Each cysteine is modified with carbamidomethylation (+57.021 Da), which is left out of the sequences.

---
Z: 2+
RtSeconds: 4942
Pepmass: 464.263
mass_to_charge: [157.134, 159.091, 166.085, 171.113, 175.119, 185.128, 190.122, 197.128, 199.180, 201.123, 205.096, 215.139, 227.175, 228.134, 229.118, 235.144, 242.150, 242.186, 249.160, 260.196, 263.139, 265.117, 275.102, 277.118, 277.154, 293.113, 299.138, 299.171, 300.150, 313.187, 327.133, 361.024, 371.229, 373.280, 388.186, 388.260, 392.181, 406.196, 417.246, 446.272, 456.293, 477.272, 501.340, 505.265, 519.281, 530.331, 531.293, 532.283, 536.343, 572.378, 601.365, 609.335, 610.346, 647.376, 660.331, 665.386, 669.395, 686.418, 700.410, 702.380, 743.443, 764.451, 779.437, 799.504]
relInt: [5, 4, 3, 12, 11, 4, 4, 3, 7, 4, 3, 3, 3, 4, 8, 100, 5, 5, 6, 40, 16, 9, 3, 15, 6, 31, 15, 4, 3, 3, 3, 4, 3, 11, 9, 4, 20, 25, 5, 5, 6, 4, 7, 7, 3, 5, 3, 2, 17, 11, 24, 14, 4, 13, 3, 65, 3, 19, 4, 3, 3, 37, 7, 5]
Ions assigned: 260.196 y2 | 373.280 y3 | 536.343 y4 | 665.386 y5 | 764.451 y6 | 263.139 b2 | 392.181 b3 | 242.186 y2-H2O | 647.376 y5-H2O | 235.144 a2 | 199.180 internal IL-CO | 201.123 internal VE-CO | 227.175 internal IL | 229.118 internal VE | 249.160 internal YI-CO | 265.117 internal EY-CO | 275.102 internal EY-H2O | 277.154 internal YI | 293.113 internal EY | 388.186 internal EYI-H2O | 406.196 internal EYI | 505.265 internal VEYI | 519.281 internal EYIL
Rank 1: YVEYILK
Assignment confidence: 98%
Other contenders: none close
Modified residues: none; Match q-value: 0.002; Protein match: Metallophosphoesterase TT1561-like domain-containing protein (aq_1956, O67769); Measured neutral mass: 926.511 Da; Order taken from the database: L6-K7

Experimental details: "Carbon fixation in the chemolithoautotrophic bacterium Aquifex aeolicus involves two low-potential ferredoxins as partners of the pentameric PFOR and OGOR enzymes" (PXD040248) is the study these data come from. Taxon: Aquifex aeolicus. Sample details: strain: VF5; material: cells; medium: SME mineral medium with thiosulfate under H2/CO2; time: late exponential phase; extract: total protein extract (5% SDS), S-Trap digestion. Proteolysis: trypsin. Run on Q Exactive, fragmented with HCD.